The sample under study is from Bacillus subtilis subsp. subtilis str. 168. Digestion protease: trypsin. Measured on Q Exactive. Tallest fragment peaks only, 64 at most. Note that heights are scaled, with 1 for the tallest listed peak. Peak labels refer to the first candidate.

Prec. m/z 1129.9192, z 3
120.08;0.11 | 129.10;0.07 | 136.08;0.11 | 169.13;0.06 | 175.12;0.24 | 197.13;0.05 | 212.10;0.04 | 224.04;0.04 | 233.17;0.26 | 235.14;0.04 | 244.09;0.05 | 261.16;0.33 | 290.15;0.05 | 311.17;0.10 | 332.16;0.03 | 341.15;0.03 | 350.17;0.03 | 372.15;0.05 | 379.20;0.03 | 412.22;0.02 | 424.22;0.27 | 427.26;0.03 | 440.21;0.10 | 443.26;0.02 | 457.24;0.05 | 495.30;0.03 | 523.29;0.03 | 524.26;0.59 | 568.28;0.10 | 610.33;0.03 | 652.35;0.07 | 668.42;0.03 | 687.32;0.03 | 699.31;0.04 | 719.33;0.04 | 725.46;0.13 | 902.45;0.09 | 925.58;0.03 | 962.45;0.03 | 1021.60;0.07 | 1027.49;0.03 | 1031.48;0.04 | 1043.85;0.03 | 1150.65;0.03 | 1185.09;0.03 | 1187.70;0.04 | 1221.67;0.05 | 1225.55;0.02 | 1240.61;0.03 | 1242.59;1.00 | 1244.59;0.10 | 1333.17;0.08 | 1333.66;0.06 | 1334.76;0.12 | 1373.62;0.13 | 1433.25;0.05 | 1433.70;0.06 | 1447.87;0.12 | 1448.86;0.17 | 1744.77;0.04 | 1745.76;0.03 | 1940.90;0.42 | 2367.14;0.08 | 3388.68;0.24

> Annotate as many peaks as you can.
175.12 y1 +R, 290.15 y2 +D, 524.26 y4 +PH, 652.35 y5 +K, 902.45 y7 +SY, 1031.48 y8 +E, 1242.59 y10 +PN, 1373.62 y11 +M, 687.32 y11^2+, 1744.77 y14 +NEQ, 1940.90 y16 +PV, 1027.49 y17^2+ +L, 2367.14 y20 +EAL, 1240.61 y21^2+ +I, 1333.17 y23^2+ +GK, 1433.25 y25^2+ +SL, 261.16 b2 +FI, 424.22 b3 +Y, 523.29 b4 +V, 610.33 b5 +S, 1021.60 b9, 1150.65 b10 +E, 1221.67 b11 +A, 1334.76 b12 +L, 1447.87 b13 +L, 1225.55 y10-NH3, 962.45 y16-NH3^2+, 233.17 a2, 495.30 a4, 169.13 int. PV-CO, 197.13 int. PV, 212.10 int. PN, 244.09 int. NE, 311.17 int. PVN, 332.16 int. YVS-H2O, 341.15 int. PNE, 350.17 int. YVS, 427.26 int. IEAL, 440.21 int. PVNE, 568.28 int. PVNEQ, 719.33 int. PNESYK, 120.08 Imm-F, 136.08 Imm-Y, 1448.86 b13 iso1

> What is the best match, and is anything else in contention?
FIYVSLGKIEALLPVNEQMPNESYKPHDR (near certain)

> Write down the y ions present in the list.
y1, y2, y4, y5, y7, y8, y10, y11, y14, y16, y17, y20, y21, y23 and y25.

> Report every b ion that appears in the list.
b2, b3, b4, b5, b9, b10, b11, b12 and b13.

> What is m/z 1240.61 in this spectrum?
m/z 1240.61: y21^2+, the last 21 residues (IEALLPVNEQMPNESYKPHDR), charge 2+.